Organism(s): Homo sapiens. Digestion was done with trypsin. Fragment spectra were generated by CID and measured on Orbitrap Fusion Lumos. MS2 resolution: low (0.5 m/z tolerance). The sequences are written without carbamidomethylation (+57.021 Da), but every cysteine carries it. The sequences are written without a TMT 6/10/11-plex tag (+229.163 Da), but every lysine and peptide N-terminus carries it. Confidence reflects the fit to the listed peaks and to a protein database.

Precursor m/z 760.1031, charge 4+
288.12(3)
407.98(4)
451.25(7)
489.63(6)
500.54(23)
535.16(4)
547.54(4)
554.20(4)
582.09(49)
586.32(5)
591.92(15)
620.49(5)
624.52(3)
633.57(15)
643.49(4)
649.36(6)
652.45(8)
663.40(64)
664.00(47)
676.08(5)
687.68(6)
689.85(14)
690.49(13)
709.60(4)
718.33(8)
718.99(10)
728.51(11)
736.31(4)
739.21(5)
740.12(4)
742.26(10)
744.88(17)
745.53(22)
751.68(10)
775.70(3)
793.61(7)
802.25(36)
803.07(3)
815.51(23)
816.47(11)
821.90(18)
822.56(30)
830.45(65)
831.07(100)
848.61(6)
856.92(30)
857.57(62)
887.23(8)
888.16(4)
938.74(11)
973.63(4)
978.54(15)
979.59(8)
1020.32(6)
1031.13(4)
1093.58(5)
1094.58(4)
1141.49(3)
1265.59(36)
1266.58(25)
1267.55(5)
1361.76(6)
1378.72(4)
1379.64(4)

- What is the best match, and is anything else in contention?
    VCYYYDGDIGNYYYGQGHPM(ox)K - 0.99

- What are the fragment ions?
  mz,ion
407.98,y5++
500.54,y7++
535.16,y11+++
582.09,y8++
591.92,y13+++
620.49,y3
633.57,b8++
652.45,b3
663.40,y9++
689.85,b9++
709.60,b10-H2O++
718.33,b10++
744.88,y10++
775.70,b11++
802.25,y11++
815.51,b4
816.47,b4 isotope
830.45,y12++
856.92,b12++
887.23,y13++
938.74,b13++
978.54,b5
979.59,b5 isotope
1093.58,b6
1094.58,b6 isotope
1265.59,b8
1266.58,b8 isotope
1378.72,b9
1379.64,b9 isotope

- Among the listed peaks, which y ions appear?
  y3, y5, y7, y8, y9, y10, y11, y12 and y13.